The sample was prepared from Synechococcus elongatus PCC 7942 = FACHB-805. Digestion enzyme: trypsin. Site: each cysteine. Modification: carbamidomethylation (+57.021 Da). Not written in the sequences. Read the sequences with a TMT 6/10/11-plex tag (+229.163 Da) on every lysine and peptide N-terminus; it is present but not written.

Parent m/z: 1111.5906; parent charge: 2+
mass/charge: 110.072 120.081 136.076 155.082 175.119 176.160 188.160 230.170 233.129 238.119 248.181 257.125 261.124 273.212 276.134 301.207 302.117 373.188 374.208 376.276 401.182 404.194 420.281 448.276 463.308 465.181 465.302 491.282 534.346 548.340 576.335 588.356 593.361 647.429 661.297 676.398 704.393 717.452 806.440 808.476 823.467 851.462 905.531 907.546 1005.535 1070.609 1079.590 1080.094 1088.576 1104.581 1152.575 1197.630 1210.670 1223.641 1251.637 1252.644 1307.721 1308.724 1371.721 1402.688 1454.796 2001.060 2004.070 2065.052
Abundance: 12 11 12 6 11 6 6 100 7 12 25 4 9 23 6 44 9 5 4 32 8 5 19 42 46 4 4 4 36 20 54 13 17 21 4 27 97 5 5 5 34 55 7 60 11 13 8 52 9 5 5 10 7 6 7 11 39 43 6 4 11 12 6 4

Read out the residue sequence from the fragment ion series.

The uncharged mass of the precursor at m/z 1111.5906 (2+) is 2221.167 Da.

Beginning at water plus a proton (19.018), read the y ions from the C-terminus:
y1 376.276: +357.258 = K(+229.16)
y2 463.308: +87.032 = S
y3 534.346: +71.038 = A
y4 647.429: +113.083 = L/I
y6 907.546: +260.117 = a gap that fits L/I + M(+15.99), or P + Y (order open)
y7 1070.609: +163.063 = Y
y 1371.721: +301.112 = a gap that fits D + W (order open)
Delta (MH+ - last y): 850.45 = a gap (residues unknown)

b ions in order from the N-terminus, measured from a proton (1.007):
b1 301.207: +300.200 = A with the terminal +229.16
b2 448.276: +147.069 = F
b3 576.335: +128.059 = Q
b4 704.393: +128.058 = Q
b5 851.462: +147.069 = F
b7 1005.535: +154.073 = a gap that fits G + P (order open)
b8 1152.575: +147.040 = M(+15.99)

These steps get as far as AFQQF{154.073}M[Oxidation]Y{260.117}LASK, leaving the gaps open. L is written for L/I.

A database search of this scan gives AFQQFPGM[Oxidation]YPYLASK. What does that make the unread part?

154.073: PG, 154.074 by calculation
260.117: PY, 260.116 by calculation
Calculated mass 2221.165 Da; observed 2221.167 Da.

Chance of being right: 99%
Peak annotations: y1 = 376.28; y2 = 463.31; y3 = 534.35; y4 = 647.43; y6 = 907.55; y7 = 1070.61; y10 = 1371.72; b1 = 301.21; b2 = 448.28; b3 = 576.34; b4 = 704.39; b5 = 851.46; b7 = 1005.54; b8 = 1152.58; y9-CH4SO = 1210.67; y10-CH4SO = 1307.72; y11-CH4SO = 1454.80; b8-CH4SO = 1088.58; b9-CH4SO = 1251.64; a1 = 273.21; a2 = 420.28; a3 = 548.34; a4 = 676.40; a5 = 823.47; precursor-CH4SO++ = 1079.59; internal PG = 155.08; internal YP-CO = 233.13; internal QQ = 257.13; internal YP = 261.12; internal FQ = 276.13; internal PGM[Oxidation] = 302.12; internal QFP = 373.19; internal PYL = 374.21; internal FQQ = 404.19; internal PGM[Oxidation]Y = 465.18; F immonium = 120.08; Y immonium = 136.08; intact tag = 230.17; y10-CH4SO isotope = 1308.72